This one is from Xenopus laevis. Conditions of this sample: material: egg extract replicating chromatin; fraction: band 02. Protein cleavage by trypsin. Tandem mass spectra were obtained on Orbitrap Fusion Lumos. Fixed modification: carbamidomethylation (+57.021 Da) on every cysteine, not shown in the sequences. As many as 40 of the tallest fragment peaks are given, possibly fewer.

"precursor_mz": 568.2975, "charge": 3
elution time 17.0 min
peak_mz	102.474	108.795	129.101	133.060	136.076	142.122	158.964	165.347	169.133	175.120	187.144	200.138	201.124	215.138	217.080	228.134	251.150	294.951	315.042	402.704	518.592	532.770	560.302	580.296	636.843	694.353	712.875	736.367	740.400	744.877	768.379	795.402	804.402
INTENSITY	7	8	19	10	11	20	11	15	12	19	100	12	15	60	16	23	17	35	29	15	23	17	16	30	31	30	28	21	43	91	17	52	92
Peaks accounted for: {"187.144": "a2", "804.402": "y7", "744.877": "y13++", "215.138": "b2", "795.402": "y14++", "740.400": "y7-CH4SO", "636.843": "y11++", "694.353": "y12++", "580.296": "y10++", "712.875": "y13-CH4SO++", "228.134": "int. IN", "736.367": "y13-NH3++", "175.120": "y1", "217.080": "int. TD", "402.704": "y7++", "200.138": "int. IN-CO"}
Match: ITTDINLQPM(ox)KGAER - 0.50; else LTTDLNLQPM(ox)KGAER - 0.50
The sequence fits with Ile and with Leu.
Observed mass: 1701.871 Da